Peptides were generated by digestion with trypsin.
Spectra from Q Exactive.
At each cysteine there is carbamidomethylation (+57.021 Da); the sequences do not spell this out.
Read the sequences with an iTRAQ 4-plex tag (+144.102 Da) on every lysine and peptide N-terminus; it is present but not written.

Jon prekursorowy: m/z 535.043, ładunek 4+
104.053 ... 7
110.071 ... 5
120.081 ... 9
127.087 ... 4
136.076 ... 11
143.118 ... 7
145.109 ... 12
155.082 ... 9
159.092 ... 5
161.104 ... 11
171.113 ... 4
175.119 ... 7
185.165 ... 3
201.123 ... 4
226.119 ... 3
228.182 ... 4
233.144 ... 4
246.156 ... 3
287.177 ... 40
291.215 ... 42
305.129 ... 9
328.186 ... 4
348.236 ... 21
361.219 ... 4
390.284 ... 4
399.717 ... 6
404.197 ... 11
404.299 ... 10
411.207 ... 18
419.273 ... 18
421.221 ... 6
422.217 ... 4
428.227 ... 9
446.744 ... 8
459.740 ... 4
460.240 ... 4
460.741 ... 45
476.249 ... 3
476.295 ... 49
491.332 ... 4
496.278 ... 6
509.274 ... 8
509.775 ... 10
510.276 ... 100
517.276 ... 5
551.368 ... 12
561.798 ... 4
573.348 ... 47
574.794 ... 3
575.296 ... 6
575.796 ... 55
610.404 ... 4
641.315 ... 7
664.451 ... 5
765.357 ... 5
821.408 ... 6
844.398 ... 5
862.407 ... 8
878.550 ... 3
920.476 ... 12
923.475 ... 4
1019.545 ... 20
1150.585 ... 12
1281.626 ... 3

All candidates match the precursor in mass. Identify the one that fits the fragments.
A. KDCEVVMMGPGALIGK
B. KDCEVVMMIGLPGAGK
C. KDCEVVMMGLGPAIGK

Option: B; peptide: KDCEVVMMIGLPGAGK.

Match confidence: confident
Labelled peaks: y1 +K 291.215, y2 +G 348.236, y3 +A 419.273, y4 +G 476.295, y5 +P 573.348, y5 2+ 287.177, b4 821.408, b4 2+ 411.207, b5 +V 920.476, b5 2+ 460.741, b6 +V 1019.545, b6 2+ 510.276, b7 +M 1150.585, b7 2+ 575.796, b8 +M 1281.626, b8 2+ 641.315, PG-CO internal 127.087, IG-CO internal 143.118, PG internal 155.082, IG internal 171.113, PGA internal 226.119, EVV internal 328.186, imm M 104.053, intact tag 145.109